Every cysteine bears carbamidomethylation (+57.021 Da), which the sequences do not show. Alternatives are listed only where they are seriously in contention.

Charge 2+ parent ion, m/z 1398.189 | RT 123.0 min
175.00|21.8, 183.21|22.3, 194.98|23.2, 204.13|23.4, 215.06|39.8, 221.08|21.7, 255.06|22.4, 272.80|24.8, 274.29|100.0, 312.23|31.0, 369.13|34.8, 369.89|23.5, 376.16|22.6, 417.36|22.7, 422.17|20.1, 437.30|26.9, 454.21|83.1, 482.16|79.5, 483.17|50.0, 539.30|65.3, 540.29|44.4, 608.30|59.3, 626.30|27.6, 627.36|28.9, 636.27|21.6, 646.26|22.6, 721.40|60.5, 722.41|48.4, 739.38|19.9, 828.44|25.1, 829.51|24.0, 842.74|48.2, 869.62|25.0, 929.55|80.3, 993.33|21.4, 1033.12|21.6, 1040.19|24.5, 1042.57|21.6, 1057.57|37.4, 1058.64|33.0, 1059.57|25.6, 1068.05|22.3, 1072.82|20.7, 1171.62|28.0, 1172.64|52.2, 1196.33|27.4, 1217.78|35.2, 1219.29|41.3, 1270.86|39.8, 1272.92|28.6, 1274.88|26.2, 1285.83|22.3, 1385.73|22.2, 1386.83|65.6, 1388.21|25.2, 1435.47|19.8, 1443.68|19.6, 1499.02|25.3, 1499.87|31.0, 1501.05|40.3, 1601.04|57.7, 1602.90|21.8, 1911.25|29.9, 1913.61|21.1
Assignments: [(175.00, "y1 +R"), (828.44, "y7"), (929.55, "y8 +T"), (1171.62, "y10 +LE"), (1270.86, "y11 +V"), (1385.73, "y12 +D"), (1499.02, "y13 +L"), (312.23, "b3 +[-17.0265]-QEA"), (369.13, "b4 +G"), (482.16, "b5 +L"), (539.30, "b6 +G"), (626.30, "b7 +S"), (739.38, "b8 +L"), (608.30, "b7-H2O"), (721.40, "b8-H2O"), (869.62, "b9-NH3"), (454.21, "a5")]
Rank 1: [-17.0265]-QEAGLGSLFYFTLDVLETGCHVLSR, 99%
Modified residues: cyclisation to pyroglutamate on the N-terminus
Formula: C126H191N31O39S
Bond coverage: 13 of 24
Precursor neutral mass: 2794.363 Da

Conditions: Proteolysis was carried out with trypsin. MS/MS fragmentation: HCD. Fragment tolerance: 0.5 m/z.